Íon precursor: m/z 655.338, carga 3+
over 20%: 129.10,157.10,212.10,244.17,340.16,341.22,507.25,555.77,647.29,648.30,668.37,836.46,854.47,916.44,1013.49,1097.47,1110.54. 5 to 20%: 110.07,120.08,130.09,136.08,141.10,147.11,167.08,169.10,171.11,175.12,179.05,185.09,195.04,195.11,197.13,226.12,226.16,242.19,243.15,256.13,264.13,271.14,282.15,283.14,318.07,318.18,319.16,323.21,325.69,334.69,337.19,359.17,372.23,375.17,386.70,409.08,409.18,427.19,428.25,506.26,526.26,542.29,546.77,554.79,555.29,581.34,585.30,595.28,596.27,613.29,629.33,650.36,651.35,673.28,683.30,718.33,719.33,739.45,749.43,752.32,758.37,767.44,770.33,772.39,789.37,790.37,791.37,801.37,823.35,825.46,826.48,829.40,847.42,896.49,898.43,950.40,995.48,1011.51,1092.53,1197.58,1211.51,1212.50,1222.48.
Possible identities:
1. KLPAGNSVSPPSAESNSPPK (firm, 99%)
Monoisotopic mass: 1963.0011 Da
Bond coverage: 15 of 19
Protein: Tudor domain-containing protein 1 (TDRD1, Q9BXT4)
Measured neutral mass: 1962.992 Da
Residues the ladder does not order: K1-L2, P3-N6
Peaks accounted for:
ion	m/z
y1+	147.11
y2+	244.17
y3+	341.22
y3++	171.11
y4+	428.25
y5+	542.29
y6+	629.33
y7+	758.37
y8+	829.40
y9+	916.44
y10+	1013.49
y10++	507.25
y11+	1110.54
y11++	555.77
y12+	1197.58
b2+	242.19
b6+	581.34
b7+	668.37
b7++	334.69
b8+	767.44
b9+	854.47
y1-H2O+	129.10
y1-NH3+	130.09
y2-H2O+	226.16
y3-H2O+	323.21
y9-H2O+	898.43
y10-H2O+	995.48
y11-H2O+	1092.53
y11-H2O++	546.77
b4-NH3++	197.13
b7-H2O+	650.36
b7-NH3+	651.35
b7-H2O++	325.69
b8-H2O+	749.43
b9-H2O+	836.46
a8+	739.45
a9+	826.48
internal PA-CO	141.10
internal SP-CO	157.10
internal SP-H2O	167.08
internal PA	169.10
internal SP	185.09
internal PP	195.11
internal PAG	226.12
internal PSA	256.13
internal SPP-H2O	264.13
internal SPP	282.15
internal PAGN	340.16
internal PAGNS	427.19
internal PAGNSV	526.26

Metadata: organism=Homo sapiens. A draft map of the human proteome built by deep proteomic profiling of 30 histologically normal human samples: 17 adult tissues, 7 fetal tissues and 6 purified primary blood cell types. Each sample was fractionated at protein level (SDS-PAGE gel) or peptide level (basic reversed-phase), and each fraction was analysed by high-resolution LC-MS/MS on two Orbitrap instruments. Experimental condition: clinical group: histologically normal; time: adult; material: testis; extract: basic reversed-phase peptide fractionation; method: basic reversed-phase fractionation, LTQ Orbitrap Elite; fraction: 23. Protease for the digest: trypsin. These are HCD spectra.